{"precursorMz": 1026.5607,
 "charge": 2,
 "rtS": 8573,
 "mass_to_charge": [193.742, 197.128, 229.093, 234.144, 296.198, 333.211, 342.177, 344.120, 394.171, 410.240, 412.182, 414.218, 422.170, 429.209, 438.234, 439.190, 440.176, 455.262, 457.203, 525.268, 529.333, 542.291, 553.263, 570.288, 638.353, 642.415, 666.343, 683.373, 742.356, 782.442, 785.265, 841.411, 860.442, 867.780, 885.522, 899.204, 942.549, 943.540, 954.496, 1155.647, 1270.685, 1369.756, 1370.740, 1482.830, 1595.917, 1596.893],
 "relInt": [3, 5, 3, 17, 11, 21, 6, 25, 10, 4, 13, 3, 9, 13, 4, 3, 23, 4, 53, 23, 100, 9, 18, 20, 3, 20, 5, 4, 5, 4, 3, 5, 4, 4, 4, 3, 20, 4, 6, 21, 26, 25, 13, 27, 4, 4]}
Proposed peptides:
1. DGGNLILVDGGVGGWLPVVSK [99%]
Mods: none
Elemental formula: C93H150N24O28
Monoisotopic mass: 2051.1051 Da
Error: +0.8 ppm
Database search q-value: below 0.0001
Source protein: Uncharacterized protein (CHLRE_10g463370v5, A0A2K3DC16)
Taxon: Chlamydomonas reinhardtii
Residues the ladder does not order: D1-N4, G11-V12, G14-W15, P17-V18, S20-K21
Ions assigned: y2 +SK 234.144 | y3 +V 333.211 | y5 +PV 529.333 | y6 +L 642.415 | y8 +GW 885.522 | y9 +G 942.549 | y12 +GGV 1155.647 | y13 +D 1270.685 | y14 +V 1369.756 | y15 +L 1482.830 | y16 +I 1595.917 | b4 344.120 | b5 +L 457.203 | b6 +I 570.288 | b7 +L 683.373 | b8 +V 782.442 | b10 +DG 954.496 | b5-H2O 439.190 | b5-NH3 440.176 | b6-NH3 553.263 | b7-NH3 666.343 | a5 429.209 | a6 542.291 | int. PV 197.128 | int. GGN 229.093 | int. PVV 296.198 | int. GGNL 342.177

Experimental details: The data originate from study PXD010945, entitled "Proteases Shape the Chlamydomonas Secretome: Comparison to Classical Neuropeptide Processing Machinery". Source organism: Chlamydomonas reinhardtii. Conditions of this sample: material: soluble secretome of mating gametes; extract: SDS-PAGE gel slice, tryptic digest. Proteins were cut into peptides with trypsin. The experiment used Orbitrap Fusion as its mass spectrometer.